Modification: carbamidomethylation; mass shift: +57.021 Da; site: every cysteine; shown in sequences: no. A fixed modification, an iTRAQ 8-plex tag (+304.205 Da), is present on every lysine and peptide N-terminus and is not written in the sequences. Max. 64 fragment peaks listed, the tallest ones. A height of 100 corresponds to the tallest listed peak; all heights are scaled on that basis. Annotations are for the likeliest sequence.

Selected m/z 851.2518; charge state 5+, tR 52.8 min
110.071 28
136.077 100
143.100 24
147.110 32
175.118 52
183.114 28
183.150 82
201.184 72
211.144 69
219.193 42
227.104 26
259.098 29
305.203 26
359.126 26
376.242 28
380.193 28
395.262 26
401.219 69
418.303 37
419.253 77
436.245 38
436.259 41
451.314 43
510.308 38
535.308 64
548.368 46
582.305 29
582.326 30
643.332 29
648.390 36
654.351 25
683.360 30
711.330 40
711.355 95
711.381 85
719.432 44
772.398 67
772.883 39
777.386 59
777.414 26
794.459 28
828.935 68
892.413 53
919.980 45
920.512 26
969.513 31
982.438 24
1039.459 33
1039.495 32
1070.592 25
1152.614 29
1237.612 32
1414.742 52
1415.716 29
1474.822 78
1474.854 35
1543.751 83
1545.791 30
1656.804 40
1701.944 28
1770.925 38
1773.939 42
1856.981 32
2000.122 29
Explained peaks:
451.314  y1
548.368  y2
1474.854  y10
794.459  y11^2+
1773.939  y13
2000.122  y15
436.259  b1
535.308  b2
648.390  b3
719.432  b4
643.332  b10^2+
1414.742  b11
1543.751  b12
772.398  b12^2+
1656.804  b13
828.935  b13^2+
1856.981  b15
919.980  b15-H2O^2+
969.513  b16-H2O^2+
395.262  int(PLLA)
110.071  H immonium
Sequences that fit:
- MVLAASGVDHEELLSVAEPLLADLPNVPRPHEPK | probable
Modifications: only the fixed ones
Elemental formula: C176[13C]14H311N49[15N]2O56S
Calculated mass: 4251.3187 Da
Bond coverage: 15 of 33
Organism: Arachis hypogaea
Observed mass: 4251.223 Da
Probably co-isolated: NYEPPANFYYEVNDDSPIVQDDVNLFDYNVPER [z=5] - y1 175.118, b2 582.305, b3 711.355, y6 777.386, y7 892.413, y8 1039.459, b8 1237.612

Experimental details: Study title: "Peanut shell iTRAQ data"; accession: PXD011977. The sample comes from Arachis hypogaea. The digestion used trypsin. Spectrometer: TripleTOF 5600.